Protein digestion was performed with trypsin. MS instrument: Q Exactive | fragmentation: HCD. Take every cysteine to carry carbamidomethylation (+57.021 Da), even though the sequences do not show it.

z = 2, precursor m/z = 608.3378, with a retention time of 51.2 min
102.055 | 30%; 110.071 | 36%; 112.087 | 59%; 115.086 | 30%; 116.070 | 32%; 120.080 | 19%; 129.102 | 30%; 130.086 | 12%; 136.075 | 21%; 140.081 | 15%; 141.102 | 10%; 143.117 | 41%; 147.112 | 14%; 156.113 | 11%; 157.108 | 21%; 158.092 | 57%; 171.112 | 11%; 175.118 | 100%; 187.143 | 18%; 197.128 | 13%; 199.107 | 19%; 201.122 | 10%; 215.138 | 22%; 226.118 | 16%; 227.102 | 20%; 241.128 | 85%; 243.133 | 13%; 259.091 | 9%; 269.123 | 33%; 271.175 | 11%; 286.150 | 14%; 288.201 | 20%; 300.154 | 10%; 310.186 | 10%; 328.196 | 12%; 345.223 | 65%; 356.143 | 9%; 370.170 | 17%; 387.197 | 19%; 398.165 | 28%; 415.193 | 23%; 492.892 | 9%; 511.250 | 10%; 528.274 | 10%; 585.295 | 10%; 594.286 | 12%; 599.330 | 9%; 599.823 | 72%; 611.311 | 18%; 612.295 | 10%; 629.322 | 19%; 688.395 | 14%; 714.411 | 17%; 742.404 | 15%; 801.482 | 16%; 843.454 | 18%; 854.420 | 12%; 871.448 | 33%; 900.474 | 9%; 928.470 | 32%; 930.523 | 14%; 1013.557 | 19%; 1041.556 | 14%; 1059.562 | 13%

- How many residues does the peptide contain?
  Number of residues: 10.

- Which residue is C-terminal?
  Arginine, written R.

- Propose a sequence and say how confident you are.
  * REELTLEGIR	99%

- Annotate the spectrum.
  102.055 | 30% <immonium E>; 110.071 | 36% <?>; 112.087 | 59% <immonium R-NH3>; 115.086 | 30% <?>; 116.070 | 32% <?>; 120.080 | 19% <?>; 129.102 | 30% <?>; 130.086 | 12% <?>; 136.075 | 21% <?>; 140.081 | 15% <?>; 141.102 | 10% <?>; 143.117 | 41% <int. GI-CO>; 147.112 | 14% <?>; 156.113 | 11% <?>; 157.108 | 21% <y1-H2O>; 158.092 | 57% <y1-NH3>; 171.112 | 11% <int. GI>; 175.118 | 100% <y1>; 187.143 | 18% <int. LT-CO>; 197.128 | 13% <int. LT-H2O>; 199.107 | 19% <?>; 201.122 | 10% <?>; 215.138 | 22% <int. LT>; 226.118 | 16% <?>; 227.102 | 20% <?>; 241.128 | 85% <?>; 243.133 | 13% <int. EL>; 259.091 | 9% <int. EE>; 269.123 | 33% <b2-NH3>; 271.175 | 11% <y2-NH3>; 286.150 | 14% <b2>; 288.201 | 20% <y2>; 300.154 | 10% <int. LEG>; 310.186 | 10% <?>; 328.196 | 12% <y3-NH3>; 345.223 | 65% <y3>; 356.143 | 9% <?>; 370.170 | 17% <?>; 387.197 | 19% <a3>; 398.165 | 28% <b3-NH3>; 415.193 | 23% <b3>; 492.892 | 9% <?>; 511.250 | 10% <b4-NH3>; 528.274 | 10% <b4>; 585.295 | 10% <?>; 594.286 | 12% <?>; 599.330 | 9% <p-H2O 2+>; 599.823 | 72% <p-NH3 2+>; 611.311 | 18% <b5-H2O>; 612.295 | 10% <b5-NH3>; 629.322 | 19% <b5>; 688.395 | 14% <y6>; 714.411 | 17% <a6>; 742.404 | 15% <b6>; 801.482 | 16% <y7>; 843.454 | 18% <a7>; 854.420 | 12% <b7-NH3>; 871.448 | 33% <b7>; 900.474 | 9% <a8>; 928.470 | 32% <b8>; 930.523 | 14% <y8>; 1013.557 | 19% <a9>; 1041.556 | 14% <b9>; 1059.562 | 13% <y9>

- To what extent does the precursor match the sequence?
  The computed m/z is 608.3382; the error is therefore -0.7 ppm.